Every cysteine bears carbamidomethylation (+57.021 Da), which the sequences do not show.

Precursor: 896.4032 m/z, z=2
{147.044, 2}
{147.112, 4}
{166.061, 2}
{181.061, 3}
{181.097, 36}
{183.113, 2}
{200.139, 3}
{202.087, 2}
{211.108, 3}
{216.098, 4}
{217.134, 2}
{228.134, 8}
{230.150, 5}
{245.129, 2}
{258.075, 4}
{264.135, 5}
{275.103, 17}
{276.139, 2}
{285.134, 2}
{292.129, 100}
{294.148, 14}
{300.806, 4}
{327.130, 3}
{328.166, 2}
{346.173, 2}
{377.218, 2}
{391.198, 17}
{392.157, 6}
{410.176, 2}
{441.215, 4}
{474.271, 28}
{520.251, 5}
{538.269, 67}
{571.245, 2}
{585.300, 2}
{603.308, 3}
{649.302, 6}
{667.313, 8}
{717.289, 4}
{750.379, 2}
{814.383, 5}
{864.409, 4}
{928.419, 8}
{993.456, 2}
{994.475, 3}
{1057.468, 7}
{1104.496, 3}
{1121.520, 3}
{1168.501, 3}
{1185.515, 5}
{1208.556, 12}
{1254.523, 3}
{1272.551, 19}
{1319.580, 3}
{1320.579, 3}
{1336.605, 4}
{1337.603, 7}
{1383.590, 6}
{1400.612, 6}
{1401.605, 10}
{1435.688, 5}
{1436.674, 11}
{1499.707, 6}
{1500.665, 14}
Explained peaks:
ion	m/z
y1	147.112
y2	294.148
y3	441.215
y4	538.269
y5	667.313
y6	814.383
y7	928.419
y8	1057.468
y9	1185.515
y10	1272.551
y11	1401.605
y12	1500.665
b2	292.129
b3	391.198
b10	1254.523
y2-CH4SO	230.150
y2-H2O	276.139
y3-CH4SO	377.218
y4-CH4SO	474.271
y5-H2O	649.302
y6-CH4SO	750.379
y9-CH4SO	1121.520
y9-NH3	1168.501
y10-CH4SO	1208.556
y11-CH4SO	1337.603
y11-H2O	1383.590
y12-CH4SO	1436.674
b2-NH3	275.103
a2	264.135
internal QV-CO	200.139
internal SQ	216.098
internal PF-CO	217.134
internal QV	228.134
internal PF	245.129
ID: YQVQ[Deamidated]SQENFEPFM[Oxidation]K
Certainty: 0.90
Lower-ranked matches: YQVQSQENFEPFM[Oxidation]K with an M+1 precursor - 0.05
Chemical formula: C80H114N18O27S | Monoisotopic mass: 1790.7822 Da | Cleavages seen: 12 of 13 | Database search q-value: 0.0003 | From protein: Fatty acid-binding protein, liver (Fabp1, P02692) | Species: Rattus norvegicus | Measured neutral mass: 1790.792 Da | Order not shown by the fragments: Y1-Q2

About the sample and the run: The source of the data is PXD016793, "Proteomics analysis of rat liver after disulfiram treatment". The origin of the sample is Rattus norvegicus. Recorded for this sample: strain: Sprague-Dawley; material: liver; treatment: disulfiram; dose: 100 mg/kg body weight; medium: standard diet; time: 12 weeks. The digestion used trypsin. Spectra were recorded on Q Exactive using HCD fragmentation.